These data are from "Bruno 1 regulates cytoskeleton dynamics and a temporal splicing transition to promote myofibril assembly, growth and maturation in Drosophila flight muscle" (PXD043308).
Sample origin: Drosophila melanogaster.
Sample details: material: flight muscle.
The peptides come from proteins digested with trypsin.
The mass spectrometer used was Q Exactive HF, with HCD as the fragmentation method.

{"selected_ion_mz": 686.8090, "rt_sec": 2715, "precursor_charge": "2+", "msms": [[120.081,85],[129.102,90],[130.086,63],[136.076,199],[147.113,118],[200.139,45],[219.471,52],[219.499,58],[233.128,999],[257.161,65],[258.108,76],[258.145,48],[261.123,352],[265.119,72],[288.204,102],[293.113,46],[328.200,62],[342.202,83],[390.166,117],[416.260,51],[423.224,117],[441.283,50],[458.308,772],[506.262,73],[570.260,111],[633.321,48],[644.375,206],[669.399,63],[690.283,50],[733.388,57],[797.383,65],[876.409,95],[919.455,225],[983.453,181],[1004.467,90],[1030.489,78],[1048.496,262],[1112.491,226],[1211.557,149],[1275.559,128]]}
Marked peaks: 233.13 is a2, 261.12 is b2, 1048.50 is y9-CH4SO, 1112.49 is y9, 919.46 is y8-CH4SO, 136.08 is immonium Y, 983.45 is y8, 1211.56 is y10-CH4SO, 1275.56 is y10, 147.11 is y1, 390.17 is b3, 423.22 is y3, 570.26 is y4, 129.10 is y1-H2O, 120.08 is immonium F, 506.26 is y4-CH4SO, 265.12 is int. YE-CO, 797.38 is y6, 130.09 is y1-NH3, 733.39 is y6-CH4SO, 258.15 is y2-H2O, 293.11 is int. YE
Putative peptide: PYEGENLM[Oxidation]FEK
P(correct): 99%
Mods: oxidation on M8 | Explained intensity: 65% | From protein: Glutamate dehydrogenase, mitochondrial (Gdh, P54385) | Position in protein: 357-367 | Organism: Drosophila melanogaster | Neutral mass: 1371.603 Da | Residues the ladder does not order: G4-E5, N6-L7, F9-E10